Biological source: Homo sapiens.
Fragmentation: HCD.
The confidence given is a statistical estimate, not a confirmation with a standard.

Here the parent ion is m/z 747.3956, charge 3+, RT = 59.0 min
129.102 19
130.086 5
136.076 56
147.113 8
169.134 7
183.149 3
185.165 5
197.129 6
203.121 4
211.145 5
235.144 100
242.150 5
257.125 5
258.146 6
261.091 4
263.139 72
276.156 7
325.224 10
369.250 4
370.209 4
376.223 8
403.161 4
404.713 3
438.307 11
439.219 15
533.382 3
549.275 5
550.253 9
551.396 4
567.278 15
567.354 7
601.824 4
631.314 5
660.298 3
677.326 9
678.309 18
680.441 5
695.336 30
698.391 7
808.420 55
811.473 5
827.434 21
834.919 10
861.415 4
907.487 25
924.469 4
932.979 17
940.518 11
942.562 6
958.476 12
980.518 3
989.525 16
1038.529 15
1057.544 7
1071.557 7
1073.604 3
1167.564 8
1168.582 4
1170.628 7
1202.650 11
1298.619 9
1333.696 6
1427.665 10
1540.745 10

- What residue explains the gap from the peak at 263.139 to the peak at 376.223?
  The gap amounts to 113.084; the matching residue is leucine or isoleucine (L/I) at residue mass 113.084.

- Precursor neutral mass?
  It comes to 2239.165 Da, via (m/z − 1.00728) × 3.

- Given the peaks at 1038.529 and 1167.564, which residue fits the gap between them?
  Measured gap 129.035 versus residue mass 129.043: a match to glutamate (E).

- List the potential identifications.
  YVLPVKLEMEMVIQQYEK
ID confidence: high, 99%

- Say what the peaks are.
    129.102 y1-H2O
  130.086 y1-NH3
  136.076 imm(Y)
  147.113 y1
  169.134 int(PV-CO)
  183.149 int(LP-CO)
  197.129 int(PV)
  211.145 int(LP)
  235.144 a2
  242.150 int(IQ)
  257.125 int(QQ)
  258.146 y2-H2O
  261.091 int(EM)
  263.139 b2
  276.156 y2
  325.224 int(PVK)
  370.209 int(IQQ)
  376.223 b3
  404.713 y6++
  438.307 int(LPVK)
  439.219 y3
  550.253 y4-NH3
  567.278 y4
  567.354 int(PVKLE)
  601.824 b10++
  677.326 y5-H2O
  678.309 y5-NH3
  695.336 y5
  698.391 int(PVKLEM)
  808.420 y6
  834.919 y13++
  907.487 y7
  924.469 y15-NH3++
  932.979 y15++
  942.562 b8
  980.518 y16-H2O++
  989.525 y16++
  1038.529 y8
  1073.604 b9
  1167.564 y9
  1202.650 b10
  1298.619 y10
  1333.696 b11
  1427.665 y11
  1540.745 y12